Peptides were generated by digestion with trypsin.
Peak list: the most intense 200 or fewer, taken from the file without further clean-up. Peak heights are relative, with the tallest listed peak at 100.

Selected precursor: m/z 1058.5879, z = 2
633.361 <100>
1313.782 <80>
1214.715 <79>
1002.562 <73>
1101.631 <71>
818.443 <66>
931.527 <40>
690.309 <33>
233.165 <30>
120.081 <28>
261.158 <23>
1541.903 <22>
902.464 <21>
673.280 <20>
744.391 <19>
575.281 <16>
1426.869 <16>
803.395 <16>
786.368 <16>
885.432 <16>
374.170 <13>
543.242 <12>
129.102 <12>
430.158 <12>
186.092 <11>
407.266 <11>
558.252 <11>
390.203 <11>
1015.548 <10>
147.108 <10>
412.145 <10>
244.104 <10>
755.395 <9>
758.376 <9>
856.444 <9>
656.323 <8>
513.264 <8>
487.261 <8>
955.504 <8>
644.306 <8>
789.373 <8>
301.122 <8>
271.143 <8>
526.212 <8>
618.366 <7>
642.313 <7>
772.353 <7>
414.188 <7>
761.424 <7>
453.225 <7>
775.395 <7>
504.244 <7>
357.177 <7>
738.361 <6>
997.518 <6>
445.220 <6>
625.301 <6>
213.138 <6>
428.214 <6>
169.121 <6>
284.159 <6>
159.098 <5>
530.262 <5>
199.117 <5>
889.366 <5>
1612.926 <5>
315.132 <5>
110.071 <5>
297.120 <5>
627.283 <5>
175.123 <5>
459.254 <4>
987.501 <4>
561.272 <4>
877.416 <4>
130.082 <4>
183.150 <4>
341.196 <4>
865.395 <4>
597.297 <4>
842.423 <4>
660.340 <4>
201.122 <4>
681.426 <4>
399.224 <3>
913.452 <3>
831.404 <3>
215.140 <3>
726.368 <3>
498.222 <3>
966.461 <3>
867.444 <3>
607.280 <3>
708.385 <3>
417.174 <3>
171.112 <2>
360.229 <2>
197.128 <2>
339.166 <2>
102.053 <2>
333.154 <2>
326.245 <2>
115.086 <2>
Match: FLENADIVIVAIGQPEFIK (prob. 0.99)
PTMs: none
Theoretical neutral mass: 2115.1616 Da
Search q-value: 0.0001
Precursor neutral mass: 2115.161 Da
Residues whose order the peaks leave open: F1-L2, P15-E16, F17-K19
Fragment assignments: 633.361 y5, 1313.782 y12, 1214.715 y11, 1002.562 y9, 1101.631 y10, 818.443 y7, 931.527 y8, 690.309 b6, 233.165 a2, 120.081 imm. F, 261.158 b2, 1541.903 y14, 902.464 b8, 673.280 b6-NH3, 744.391 y6-NH3, 575.281 b5, 1426.869 y13, 803.395 b7, 786.368 b7-NH3, 885.432 b8-NH3, 374.170 internal PEF, 129.102 y1-H2O, 430.158 internal ENAD, 407.266 y3, 558.252 b5-NH3, 390.203 b3, 1015.548 b9, 761.424 y6, 775.395 a7, 504.244 b4, 357.177 internal LEN, 428.214 internal LENA, 1612.926 y15, 315.132 internal ENA, 297.120 internal ENA-H2O, 399.224 internal ADIV, 171.112 internal VA, 339.166 internal LEN-H2O, 326.245 internal IVI